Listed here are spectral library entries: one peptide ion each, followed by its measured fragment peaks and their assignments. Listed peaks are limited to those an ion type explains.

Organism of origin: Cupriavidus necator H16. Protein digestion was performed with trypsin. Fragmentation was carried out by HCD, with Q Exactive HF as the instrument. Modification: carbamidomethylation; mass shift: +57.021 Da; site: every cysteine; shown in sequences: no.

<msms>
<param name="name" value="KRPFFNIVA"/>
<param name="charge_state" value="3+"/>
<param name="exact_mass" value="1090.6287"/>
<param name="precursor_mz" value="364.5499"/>
<peaks>
<peak mz="903.5208" intensity="2" ann="b7"/>
<peak mz="875.5249" intensity="3" ann="a7"/>
<peak mz="790.4354" intensity="24" ann="b6"/>
<peak mz="773.4086" intensity="2" ann="b6-NH3"/>
<peak mz="762.4407" intensity="1" ann="a6"/>
<peak mz="676.3953" intensity="4" ann="b5"/>
<peak mz="529.3252" intensity="1" ann="b4"/>
<peak mz="506.2385" intensity="2" ann="PFFN internal"/>
<peak mz="452.2632" intensity="7" ann="b7++"/>
<peak mz="443.7502" intensity="7" ann="b7-NH3++"/>
<peak mz="395.7215" intensity="24" ann="b6++"/>
<peak mz="387.2082" intensity="30" ann="b6-NH3++"/>
<peak mz="338.6991" intensity="2" ann="b5++"/>
<peak mz="285.2035" intensity="2" ann="b2"/>
<peak mz="268.1765" intensity="3" ann="b2-NH3"/>
<peak mz="262.1187" intensity="4" ann="FN internal"/>
<peak mz="245.1285" intensity="6" ann="PF internal"/>
<peak mz="234.1237" intensity="2" ann="FN-CO internal"/>
<peak mz="217.1340" intensity="6" ann="PF-CO internal"/>
<peak mz="189.1234" intensity="3" ann="y2"/>
<peak mz="120.0810" intensity="47" ann="imm(F)"/>
<peak mz="90.0555" intensity="25" ann="y1"/>
<peak mz="87.0559" intensity="11" ann="imm(N)"/>
<peak mz="86.0970" intensity="100" ann="imm(L/I)"/>
<peak mz="84.0814" intensity="3" ann="imm(K-NH3)"/>
</peaks>
</msms>
Conf.: 99%

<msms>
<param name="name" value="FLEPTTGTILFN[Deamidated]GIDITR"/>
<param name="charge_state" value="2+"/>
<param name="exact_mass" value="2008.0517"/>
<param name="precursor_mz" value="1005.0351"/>
<peaks>
<peak mz="1748.9133" intensity="6" ann="y16"/>
<peak mz="1731.9047" intensity="4" ann="y16-H2O 13C"/>
<peak mz="1730.8912" intensity="3" ann="y16-H2O"/>
<peak mz="1619.8660" intensity="61" ann="y15"/>
<peak mz="1602.8604" intensity="7" ann="y15-H2O 13C"/>
<peak mz="1601.8536" intensity="6" ann="y15-H2O"/>
<peak mz="1522.8104" intensity="13" ann="y14"/>
<peak mz="1421.7660" intensity="34" ann="y13"/>
<peak mz="1403.7465" intensity="3" ann="y13-H2O"/>
<peak mz="1320.7168" intensity="55" ann="y12"/>
<peak mz="1302.7047" intensity="4" ann="y12-H2O"/>
<peak mz="1263.6942" intensity="27" ann="y11"/>
<peak mz="1162.6462" intensity="43" ann="y10"/>
<peak mz="1049.5634" intensity="100" ann="y9"/>
<peak mz="960.5026" intensity="6" ann="b9"/>
<peak mz="942.4914" intensity="7" ann="b9-H2O"/>
<peak mz="936.4789" intensity="95" ann="y8"/>
<peak mz="918.4727" intensity="3" ann="y8-H2O"/>
<peak mz="847.4185" intensity="6" ann="b8"/>
<peak mz="829.4103" intensity="6" ann="b8-H2O"/>
<peak mz="810.9374" intensity="54" ann="y15++ 13C"/>
<peak mz="810.4363" intensity="49" ann="y15++"/>
<peak mz="801.9323" intensity="17" ann="y15-H2O++ 13C"/>
<peak mz="801.4299" intensity="15" ann="y15-H2O++"/>
<peak mz="789.4103" intensity="84" ann="y7"/>
<peak mz="772.3869" intensity="3" ann="y7-NH3"/>
<peak mz="771.4027" intensity="3" ann="y7-H2O"/>
<peak mz="702.3771" intensity="3" ann="y13-H2O++"/>
<peak mz="689.3506" intensity="4" ann="b6"/>
<peak mz="674.3835" intensity="88" ann="y6"/>
<peak mz="671.3427" intensity="5" ann="b6-H2O"/>
<peak mz="617.3640" intensity="5" ann="y5"/>
<peak mz="571.3088" intensity="15" ann="PTTGTI internal"/>
<peak mz="504.2787" intensity="12" ann="y4"/>
<peak mz="487.2548" intensity="3" ann="b4"/>
<peak mz="458.2247" intensity="13" ann="PTTGT internal"/>
<peak mz="390.2025" intensity="17" ann="b3"/>
<peak mz="389.2504" intensity="23" ann="y3"/>
<peak mz="357.1772" intensity="5" ann="PTTG internal"/>
<peak mz="300.1552" intensity="9" ann="PTT internal"/>
<peak mz="282.1451" intensity="18" ann="PTT-H2O internal"/>
<peak mz="276.1665" intensity="10" ann="y2"/>
<peak mz="261.1599" intensity="65" ann="b2"/>
<peak mz="243.1339" intensity="6" ann="LE internal"/>
<peak mz="233.1649" intensity="74" ann="a2"/>
<peak mz="227.1756" intensity="4" ann="IL internal"/>
<peak mz="199.1808" intensity="7" ann="IL-CO internal"/>
<peak mz="199.1079" intensity="15" ann="PT internal"/>
<peak mz="181.0972" intensity="7" ann="PT-H2O internal"/>
<peak mz="175.1191" intensity="13" ann="y1"/>
<peak mz="171.1129" intensity="11" ann="GI internal"/>
</peaks>
</msms>
Conf.: 99%

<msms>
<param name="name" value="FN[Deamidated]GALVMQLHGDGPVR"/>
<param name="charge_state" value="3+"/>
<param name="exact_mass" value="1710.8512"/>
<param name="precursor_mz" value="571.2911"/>
<peaks>
<peak mz="1208.6213" intensity="5" ann="y11"/>
<peak mz="1109.5518" intensity="15" ann="y10"/>
<peak mz="978.5119" intensity="9" ann="y9"/>
<peak mz="850.4535" intensity="12" ann="y8"/>
<peak mz="782.8986" intensity="13" ann="y15++"/>
<peak mz="737.3683" intensity="21" ann="y7"/>
<peak mz="725.3850" intensity="6" ann="y14++"/>
<peak mz="719.3550" intensity="4" ann="y7-H2O"/>
<peak mz="696.8755" intensity="3" ann="y13++"/>
<peak mz="661.3564" intensity="8" ann="y12++"/>
<peak mz="604.8138" intensity="15" ann="y11++"/>
<peak mz="600.3098" intensity="17" ann="y6"/>
<peak mz="555.2816" intensity="16" ann="y10++"/>
<peak mz="543.2902" intensity="3" ann="y5"/>
<peak mz="481.2459" intensity="4" ann="y9-NH3++"/>
<peak mz="428.2617" intensity="20" ann="y4"/>
<peak mz="369.1888" intensity="6" ann="y7++"/>
<peak mz="359.1752" intensity="3" ann="VMQ internal"/>
<peak mz="357.1767" intensity="11" ann="N[Deamidated]GAL internal"/>
<peak mz="263.1025" intensity="6" ann="b2"/>
<peak mz="244.0927" intensity="13" ann="N[Deamidated]GA internal"/>
<peak mz="242.1499" intensity="11" ann="GAL internal"/>
<peak mz="235.1082" intensity="3" ann="a2"/>
<peak mz="186.1238" intensity="3" ann="y3++"/>
<peak mz="175.1190" intensity="15" ann="y1"/>
<peak mz="120.0810" intensity="100" ann="imm(F)"/>
</peaks>
</msms>
Conf.: 99%